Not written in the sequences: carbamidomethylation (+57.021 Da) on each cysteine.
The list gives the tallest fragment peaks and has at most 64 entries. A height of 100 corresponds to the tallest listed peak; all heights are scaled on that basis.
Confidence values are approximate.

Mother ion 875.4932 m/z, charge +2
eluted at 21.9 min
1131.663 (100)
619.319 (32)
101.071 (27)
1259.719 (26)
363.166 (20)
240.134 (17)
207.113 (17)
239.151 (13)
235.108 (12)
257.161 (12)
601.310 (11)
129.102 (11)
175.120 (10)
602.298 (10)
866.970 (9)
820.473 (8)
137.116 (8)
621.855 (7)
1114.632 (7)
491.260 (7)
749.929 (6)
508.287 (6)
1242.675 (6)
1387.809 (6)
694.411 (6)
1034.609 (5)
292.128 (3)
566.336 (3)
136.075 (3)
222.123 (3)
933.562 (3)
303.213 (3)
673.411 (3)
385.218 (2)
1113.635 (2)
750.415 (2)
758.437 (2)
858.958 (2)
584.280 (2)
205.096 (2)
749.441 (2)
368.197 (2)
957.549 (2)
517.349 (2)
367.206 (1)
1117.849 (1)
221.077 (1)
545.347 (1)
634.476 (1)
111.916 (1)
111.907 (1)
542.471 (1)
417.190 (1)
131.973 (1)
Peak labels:
imm. Q 101.071
imm. Y 136.075
y1 175.120
a2 207.113
b2 235.108
int. QK 257.161
int. YQ 292.128
y2 303.213
b3 363.166
int. QKQ 385.218
b4 491.260
y4 545.347
y9^2+ 566.336
b5-H2O 601.310
b5-NH3 602.298
b5 619.319
y10-NH3^2+ 621.855
y5 673.411
y11^2+ 694.411
y12-H2O^2+ 749.441
y12-NH3^2+ 749.929
y12^2+ 758.437
y6 820.473
parent-NH3^2+ 866.970
y7 933.562
y8 1034.609
y9-NH3 1114.632
y9 1131.663
y10 1259.719
y11 1387.809
Sequence: AYQKQPTIFQNKKR
Conf.: 0.99
Chemical formula: C79H128N24O21
Calculated mass: 1748.9686 Da
Precursor mass error: +1.9 ppm
Matched intensity: 80%
Species: Homo sapiens
Observed mass: 1748.972 Da
Residues whose order the peaks leave open: A1-Y2, N11-K12

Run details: The sample originates from Homo sapiens. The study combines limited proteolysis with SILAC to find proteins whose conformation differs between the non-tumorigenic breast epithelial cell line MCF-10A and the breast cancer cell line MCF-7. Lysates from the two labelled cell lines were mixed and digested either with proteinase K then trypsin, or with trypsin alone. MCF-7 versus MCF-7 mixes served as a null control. Conditions of this sample: material: cell lysate; method: SILAC, Q Exactive; silac pair: MCF-10A vs MCF-7. The protease used was trypsin. Acquired with HCD fragmentation.